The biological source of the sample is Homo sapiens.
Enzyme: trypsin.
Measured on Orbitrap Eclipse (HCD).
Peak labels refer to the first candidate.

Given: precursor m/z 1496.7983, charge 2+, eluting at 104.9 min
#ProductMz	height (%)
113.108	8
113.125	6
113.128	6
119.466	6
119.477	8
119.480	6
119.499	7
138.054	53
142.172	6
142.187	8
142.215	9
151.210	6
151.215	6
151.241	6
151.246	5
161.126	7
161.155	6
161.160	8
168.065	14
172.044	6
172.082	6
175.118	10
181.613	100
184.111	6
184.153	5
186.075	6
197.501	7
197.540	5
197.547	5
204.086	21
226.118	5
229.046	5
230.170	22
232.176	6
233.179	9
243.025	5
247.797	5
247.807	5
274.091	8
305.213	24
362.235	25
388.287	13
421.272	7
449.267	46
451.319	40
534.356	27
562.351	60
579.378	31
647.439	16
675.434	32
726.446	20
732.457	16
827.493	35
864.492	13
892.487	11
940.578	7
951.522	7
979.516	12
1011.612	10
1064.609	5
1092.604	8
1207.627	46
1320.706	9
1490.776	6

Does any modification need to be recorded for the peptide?
Yes, as follows: a TMTpro tag on the N-terminus, carbamidomethylation on C6 and a TMTpro tag on K23.

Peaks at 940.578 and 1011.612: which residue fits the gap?
The gap is 71.034, which matches alanine (A), residue mass 71.037.

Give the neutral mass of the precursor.
2991.582 Da, found by subtracting 1.00728 from the m/z and multiplying the difference by 2.

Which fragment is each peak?
mz,ion
451.319,y1 +K(tmtpro)
579.378,y2 +Q
726.446,y3 +F
827.493,y4 +T
940.578,y5 +I
1011.612,y6 +A
362.235,b1 +(tmtpro)-G
449.267,b2 +S
562.351,b3 +L
675.434,b4 +L
732.457,b5 +G
892.487,b6 +C(cam)
979.516,b7 +S
1092.604,b8 +I
1207.627,b9 +D
1320.706,b10 +I
1490.776,b12-H2O
421.272,a2
534.356,a3
647.439,a4
864.492,a6
951.522,a7
1064.609,a8
305.213,tag ion

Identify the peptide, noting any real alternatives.
(tmtpro)-GSLLGC(cam)SIDITSAADSEAITFQK(tmtpro)
Assignment confidence: 99%

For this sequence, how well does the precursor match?
Calculated m/z: 1496.7933; error: +3.4 ppm.

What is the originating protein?
Calpain-2 catalytic subunit (CAPN2, P17655), residues 235 to 257.